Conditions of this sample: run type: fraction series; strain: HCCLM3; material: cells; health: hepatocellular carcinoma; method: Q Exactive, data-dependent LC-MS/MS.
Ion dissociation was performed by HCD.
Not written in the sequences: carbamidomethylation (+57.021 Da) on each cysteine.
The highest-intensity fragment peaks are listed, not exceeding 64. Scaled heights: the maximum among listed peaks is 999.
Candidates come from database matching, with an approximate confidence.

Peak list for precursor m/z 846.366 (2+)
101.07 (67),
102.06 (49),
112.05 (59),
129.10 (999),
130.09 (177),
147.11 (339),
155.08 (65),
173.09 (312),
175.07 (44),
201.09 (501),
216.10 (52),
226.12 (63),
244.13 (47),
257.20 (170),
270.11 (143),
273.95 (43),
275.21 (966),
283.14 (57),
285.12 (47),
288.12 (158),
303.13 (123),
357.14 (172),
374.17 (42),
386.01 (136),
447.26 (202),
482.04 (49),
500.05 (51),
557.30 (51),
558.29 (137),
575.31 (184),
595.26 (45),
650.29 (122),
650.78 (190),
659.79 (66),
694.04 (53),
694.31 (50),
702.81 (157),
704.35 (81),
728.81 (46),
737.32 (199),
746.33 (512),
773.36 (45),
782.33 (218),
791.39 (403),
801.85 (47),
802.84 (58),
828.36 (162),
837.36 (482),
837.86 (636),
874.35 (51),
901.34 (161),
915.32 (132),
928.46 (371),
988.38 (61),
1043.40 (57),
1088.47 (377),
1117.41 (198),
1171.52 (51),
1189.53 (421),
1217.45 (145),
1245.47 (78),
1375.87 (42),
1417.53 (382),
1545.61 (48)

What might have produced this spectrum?
AESSQTCHSEQGDKK
Confidence in the match: 99%
Close rivals: -

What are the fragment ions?
101.07,Imm-Q
102.06,Imm-E
129.10,y1-H2O
130.09,y1-NH3
147.11,y1
173.09,a2
175.07,internal SS
201.09,b2
216.10,internal SQ
244.13,internal DK
257.20,y2-H2O
270.11,b3-H2O
275.21,y2
285.12,internal SSQ-H2O
288.12,b3
303.13,internal SSQ
357.14,b4-H2O
447.26,y4
557.30,y5-H2O
558.29,y5-NH3
575.31,y5
595.26,y10^2+
650.29,y11-H2O^2+
650.78,y11-NH3^2+
702.81,y12^2+
704.35,y6
737.32,y13-H2O^2+
746.33,y13^2+
791.39,y7
801.85,y14-H2O^2+
837.36,precursor-H2O^2+
837.86,precursor-NH3^2+
901.34,b8
928.46,y8
988.38,b9
1088.47,y9
1117.41,b10
1171.52,y10-H2O
1189.53,y10
1245.47,b11
1417.53,b13
1545.61,b14

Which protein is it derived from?
ATP-dependent DNA helicase Q1 (RECQL, P46063), residues 600 to 614.